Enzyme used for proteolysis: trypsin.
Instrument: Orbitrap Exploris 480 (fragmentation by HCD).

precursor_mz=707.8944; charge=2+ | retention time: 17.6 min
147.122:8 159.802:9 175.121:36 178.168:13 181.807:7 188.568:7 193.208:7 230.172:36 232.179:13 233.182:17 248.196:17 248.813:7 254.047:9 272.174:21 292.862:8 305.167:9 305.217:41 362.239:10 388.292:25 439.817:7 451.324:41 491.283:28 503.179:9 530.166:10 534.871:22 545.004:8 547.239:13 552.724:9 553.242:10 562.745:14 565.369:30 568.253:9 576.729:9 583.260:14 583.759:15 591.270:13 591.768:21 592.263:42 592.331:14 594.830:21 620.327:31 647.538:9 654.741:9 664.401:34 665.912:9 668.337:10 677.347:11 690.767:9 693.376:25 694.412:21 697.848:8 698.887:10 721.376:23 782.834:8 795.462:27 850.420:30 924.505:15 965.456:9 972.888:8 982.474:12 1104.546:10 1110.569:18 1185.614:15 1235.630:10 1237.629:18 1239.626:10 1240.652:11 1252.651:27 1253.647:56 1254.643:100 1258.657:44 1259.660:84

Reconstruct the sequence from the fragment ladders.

From precursor m/z 707.8944 and charge 2+, the neutral mass comes to 1413.774 Da.

y series, reading in from the C-terminus, initial value water plus a proton (19.018):
y1 451.324: +432.306 = K(+304.21)
y2 565.369: +114.045 = N
y3 694.412: +129.043 = E
y4 795.462: +101.050 = T
y5 924.505: +129.043 = E
Remainder from the last y ion to MH+: 490.28 = maybe W, or A + D, or E + G, after taking off the terminal +304.21; order not shown

With a proton (1.007) as the starting point, the b ladder from the N-terminus reads:
b1 362.239: +361.232 = G with the terminal +304.21
b2 491.283: +129.044 = E
b3 620.327: +129.044 = E
b4 721.376: +101.049 = T
b5 850.420: +129.044 = E
Mass difference, last b ion to MH+ minus H2O: 546.35 = maybe K(+304.21) + N; order not shown

The sequence assigned to this spectrum is [TMTpro]-GEETENK[TMTpro], and its computed mass is 1413.760 Da.

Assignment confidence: 0.99
What each peak is: 305.217 intact tag, 362.239 b1, 451.324 y1, 491.283 b2, 565.369 y2, 592.331 a3, 620.327 b3, 693.376 a4, 694.412 y3, 698.887 precursor-H2O^2+, 721.376 b4, 795.462 y4, 850.420 b5, 924.505 y5